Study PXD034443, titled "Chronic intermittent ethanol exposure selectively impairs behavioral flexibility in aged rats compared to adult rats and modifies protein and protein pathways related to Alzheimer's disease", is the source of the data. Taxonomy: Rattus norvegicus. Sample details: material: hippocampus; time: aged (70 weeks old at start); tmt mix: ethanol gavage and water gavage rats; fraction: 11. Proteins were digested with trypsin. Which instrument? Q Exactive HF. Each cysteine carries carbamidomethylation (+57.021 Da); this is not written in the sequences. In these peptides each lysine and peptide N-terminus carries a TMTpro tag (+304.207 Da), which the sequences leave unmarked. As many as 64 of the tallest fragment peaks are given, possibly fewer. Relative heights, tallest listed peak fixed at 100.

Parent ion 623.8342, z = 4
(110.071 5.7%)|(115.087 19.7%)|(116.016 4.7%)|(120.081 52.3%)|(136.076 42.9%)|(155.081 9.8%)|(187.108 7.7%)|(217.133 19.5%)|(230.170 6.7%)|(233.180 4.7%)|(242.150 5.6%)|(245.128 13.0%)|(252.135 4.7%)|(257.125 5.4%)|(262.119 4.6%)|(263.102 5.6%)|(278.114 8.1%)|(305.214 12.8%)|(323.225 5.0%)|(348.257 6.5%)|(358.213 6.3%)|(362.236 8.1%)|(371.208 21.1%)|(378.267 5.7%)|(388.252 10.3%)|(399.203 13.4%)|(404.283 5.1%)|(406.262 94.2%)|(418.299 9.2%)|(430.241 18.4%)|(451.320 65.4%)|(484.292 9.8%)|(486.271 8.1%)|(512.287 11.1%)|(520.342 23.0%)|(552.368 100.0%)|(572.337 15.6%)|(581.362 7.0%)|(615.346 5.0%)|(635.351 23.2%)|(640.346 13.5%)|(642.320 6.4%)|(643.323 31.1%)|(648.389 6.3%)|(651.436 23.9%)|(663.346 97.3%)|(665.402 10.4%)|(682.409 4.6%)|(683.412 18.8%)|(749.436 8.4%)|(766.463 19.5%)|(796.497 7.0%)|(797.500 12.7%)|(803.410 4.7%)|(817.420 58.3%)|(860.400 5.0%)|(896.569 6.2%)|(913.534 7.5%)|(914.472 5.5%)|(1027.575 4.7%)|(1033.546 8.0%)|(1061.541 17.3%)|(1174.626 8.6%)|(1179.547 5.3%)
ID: TPCPGPFLQYNFDVTK
Est. probability: 99%
PTMs: only the fixed ones
Formula: C103[13C]14H176N22[15N]4O31S
Precursor error: +0.4 ppm
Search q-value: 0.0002
From protein: Propionate--CoA ligase (Acss2, A0A8I6GJ11)
Matched peaks:
ion	m/z
y2	552.37
b3	663.35
b1	406.26
y1	451.32
b5	817.42
imm. F	120.08
imm. Y	136.08
y3	651.44
a3	635.35
int PF-CO	217.13
y4	766.46
b7	1061.54
int PGPFLQ	640.35
int PGPF	399.20
int PF	245.13
tag ion	305.21
int PGPFL	512.29
int PG	155.08
b8	1174.63
y4-NH3	749.44
int PFLQ	486.27
int YN	278.11
a7	1033.55
y5	913.53
int PFL	358.21
a1	378.27
int LQ	242.15
int FD	263.10
b6	914.47
y6	1027.58
int PGP	252.14
int NF	262.12